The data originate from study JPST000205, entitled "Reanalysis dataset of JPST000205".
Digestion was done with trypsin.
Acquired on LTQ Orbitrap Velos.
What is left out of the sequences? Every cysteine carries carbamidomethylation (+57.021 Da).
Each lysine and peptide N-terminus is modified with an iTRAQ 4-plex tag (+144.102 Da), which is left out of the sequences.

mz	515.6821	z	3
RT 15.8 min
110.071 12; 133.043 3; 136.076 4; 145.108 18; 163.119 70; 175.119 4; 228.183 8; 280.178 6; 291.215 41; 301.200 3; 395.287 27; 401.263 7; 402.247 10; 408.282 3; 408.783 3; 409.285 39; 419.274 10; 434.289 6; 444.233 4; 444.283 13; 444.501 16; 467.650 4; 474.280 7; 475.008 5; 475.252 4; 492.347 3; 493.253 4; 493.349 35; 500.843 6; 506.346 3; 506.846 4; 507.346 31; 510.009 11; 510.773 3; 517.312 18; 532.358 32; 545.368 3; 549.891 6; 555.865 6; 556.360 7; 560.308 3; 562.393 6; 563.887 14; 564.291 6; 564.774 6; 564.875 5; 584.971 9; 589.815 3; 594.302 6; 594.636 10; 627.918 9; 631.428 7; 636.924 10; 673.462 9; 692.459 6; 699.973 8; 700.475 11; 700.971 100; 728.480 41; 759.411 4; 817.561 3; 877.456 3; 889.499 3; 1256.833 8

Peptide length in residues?
It has 8 residues.

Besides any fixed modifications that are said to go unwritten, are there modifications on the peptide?
No reportable modification.

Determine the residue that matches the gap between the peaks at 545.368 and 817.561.
Here the gap is 272.193, a match for lysine (K) with an iTRAQ 4-plex tag with its residue mass of 272.197.

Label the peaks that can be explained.
y5 = 728.480, y1 = 291.215, b3 2+ = 409.285, y3 = 532.358, b5 2+ = 507.346, whole tag = 145.108, b6 2+ = 563.887, precursor-NH3 3+ = 510.009, y2 = 419.274, y2-NH3 = 402.247, b7 2+ = 627.918, y4 = 631.428, y7-NH3 2+ = 556.360, y2-H2O = 401.263, y6 2+ = 500.843, y7 2+ = 564.875, b2 = 545.368, b3 = 817.561

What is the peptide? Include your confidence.
- KQKPVLQK [99%]

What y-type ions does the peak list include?
y1, y2, y3, y4, y5, y6 and y7.

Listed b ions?
b2, b3, b5, b6 and b7.

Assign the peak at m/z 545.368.
Identity of m/z 545.368: b2 - the first 2 residues (KQ), charge 1+.